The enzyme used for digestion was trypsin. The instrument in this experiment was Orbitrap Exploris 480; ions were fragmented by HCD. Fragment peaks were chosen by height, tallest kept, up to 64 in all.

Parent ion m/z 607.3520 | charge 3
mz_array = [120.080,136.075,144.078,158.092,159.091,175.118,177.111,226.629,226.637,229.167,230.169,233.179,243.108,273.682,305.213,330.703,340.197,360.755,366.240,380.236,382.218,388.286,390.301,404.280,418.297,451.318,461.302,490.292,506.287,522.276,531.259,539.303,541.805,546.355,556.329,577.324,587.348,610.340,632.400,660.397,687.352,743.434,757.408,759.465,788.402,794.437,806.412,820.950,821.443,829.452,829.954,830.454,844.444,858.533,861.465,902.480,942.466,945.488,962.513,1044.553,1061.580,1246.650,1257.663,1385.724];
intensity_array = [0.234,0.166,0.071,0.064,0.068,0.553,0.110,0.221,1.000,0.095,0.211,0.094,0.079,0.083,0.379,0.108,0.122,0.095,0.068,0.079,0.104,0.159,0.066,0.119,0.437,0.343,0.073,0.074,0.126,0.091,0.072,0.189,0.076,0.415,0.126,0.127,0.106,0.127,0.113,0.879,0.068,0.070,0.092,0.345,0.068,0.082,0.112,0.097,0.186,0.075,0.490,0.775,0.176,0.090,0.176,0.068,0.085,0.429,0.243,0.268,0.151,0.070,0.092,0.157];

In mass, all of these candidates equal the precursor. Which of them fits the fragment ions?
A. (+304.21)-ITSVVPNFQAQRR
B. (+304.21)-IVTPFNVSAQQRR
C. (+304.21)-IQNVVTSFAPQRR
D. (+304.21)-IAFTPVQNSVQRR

C, sequence (+304.21)-IQNVVTSFAPQRR. Counting the matched b and y ions gives 2 for A, 3 for B, 10 for C and 2 for D.

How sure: firm
What each peak is:
  175.118 y1
  556.329 y4
  861.465 y7
  962.513 y8
  1061.580 y9
  418.297 b1
  546.355 b2
  660.397 b3
  759.465 b4
  858.533 b5
  158.092 y1-NH3
  539.303 y4-NH3
  610.340 y5-NH3
  757.408 y6-NH3
  844.444 y7-NH3
  945.488 y8-NH3
  1044.553 y9-NH3
  1257.663 y11-NH3
  1385.724 y12-NH3
  390.301 a1
  632.400 a3
  243.108 internal-QN
  382.218 internal-PQR
  120.080 F immonium
  305.213 tag ion